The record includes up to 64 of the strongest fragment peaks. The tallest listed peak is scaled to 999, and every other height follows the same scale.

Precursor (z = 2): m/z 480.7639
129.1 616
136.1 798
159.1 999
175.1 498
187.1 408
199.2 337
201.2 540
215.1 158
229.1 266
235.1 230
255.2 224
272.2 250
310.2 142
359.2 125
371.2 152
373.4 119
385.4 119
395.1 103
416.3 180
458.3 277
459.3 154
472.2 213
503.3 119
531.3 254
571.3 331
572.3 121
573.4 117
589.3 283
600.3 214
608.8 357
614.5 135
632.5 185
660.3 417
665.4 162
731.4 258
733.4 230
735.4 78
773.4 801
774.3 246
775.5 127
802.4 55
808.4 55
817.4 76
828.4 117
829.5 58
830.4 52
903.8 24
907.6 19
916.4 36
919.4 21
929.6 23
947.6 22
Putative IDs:
- SVSDLSVPR via the M+1 peak (85%)
- GTAAETRVR (10%)
More than one sequence is compatible with the scan.
Monoisotopic mass: 958.5084 Da | Matched intensity: 39% | Measured neutral mass: 959.513 Da (M+1 peak)
Assignments, taking the likeliest candidate:
y1	175.1
y2	272.2
y3	371.2
y4	458.3
y5	571.3
y7	773.4
b2	187.1
b6	589.3
y2-NH3	255.2
a2	159.1
y5 isotope	572.3
y7 isotope	774.3

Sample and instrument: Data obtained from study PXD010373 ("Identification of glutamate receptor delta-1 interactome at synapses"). The sample was obtained from Mus musculus. The sample: strain: Swiss; material: brain synaptic membrane fraction; time: postnatal day 15; extract: immunoprecipitation, on-bead tryptic digest. The enzyme used for digestion was trypsin. Which instrument and fragmentation? Orbitrap Fusion Lumos and HCD. Fragment masses are of low resolution, good to about 0.5 m/z.